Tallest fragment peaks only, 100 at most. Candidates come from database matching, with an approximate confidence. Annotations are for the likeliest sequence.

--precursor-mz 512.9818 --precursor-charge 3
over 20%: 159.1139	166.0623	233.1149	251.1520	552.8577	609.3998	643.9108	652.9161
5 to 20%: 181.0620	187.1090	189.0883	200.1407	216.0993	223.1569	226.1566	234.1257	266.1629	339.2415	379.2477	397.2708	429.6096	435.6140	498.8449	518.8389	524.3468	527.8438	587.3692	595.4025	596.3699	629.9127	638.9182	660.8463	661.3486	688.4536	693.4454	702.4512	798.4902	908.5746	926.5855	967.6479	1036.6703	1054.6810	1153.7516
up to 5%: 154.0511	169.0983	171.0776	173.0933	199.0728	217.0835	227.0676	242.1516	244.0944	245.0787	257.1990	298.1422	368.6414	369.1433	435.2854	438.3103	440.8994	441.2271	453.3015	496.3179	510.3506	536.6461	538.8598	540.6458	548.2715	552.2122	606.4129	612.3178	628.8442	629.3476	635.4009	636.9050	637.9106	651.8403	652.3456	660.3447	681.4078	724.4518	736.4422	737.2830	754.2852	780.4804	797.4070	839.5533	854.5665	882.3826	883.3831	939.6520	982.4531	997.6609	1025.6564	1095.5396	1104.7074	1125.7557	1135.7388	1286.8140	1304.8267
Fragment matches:
| m/z | ion |
|---|---|
| 159.1139 | int. SV-CO |
| 169.0983 | int. SV-H2O |
| 187.1090 | int. SV |
| 223.1569 | a2 |
| 233.1149 | y2 |
| 251.1520 | b2 |
| 257.1990 | int. KK |
| 266.1629 | int. HK |
| 379.2477 | b3 |
| 524.3468 | b9 2+ |
| 552.8577 | b10 2+ |
| 606.4129 | b5 |
| 609.3998 | b11 2+ |
| 643.9108 | b12-H2O 2+ |
| 652.9161 | b12 2+ |
| 693.4454 | b13-H2O 2+ |
| 702.4512 | b13 2+ |
| 1104.7074 | b10 |
| 1286.8140 | b12-H2O |
| 1304.8267 | b12 |
Leading candidate: IHKKVARTIGISVD
How sure: near certain, 99%
Calculated monoisotopic mass: 1535.9148 Da; Error: +5.7 ppm; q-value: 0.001; Species: Homo sapiens; Order taken from the database: I1-H2, K4-V5, A6-I9

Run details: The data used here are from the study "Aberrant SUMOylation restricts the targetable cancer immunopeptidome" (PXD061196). The origin of the sample is Homo sapiens. Recorded for this sample: strain: Karpas-1106P; material: cells (cell line); health: primary mediastinal large B-cell lymphoma; extract: HLA class-I bound peptides (W6/32 immunopurification). No enzymatic digestion preceded the measurement of these peptides. For these measurements the instrument was Q Exactive and fragmentation was done by HCD.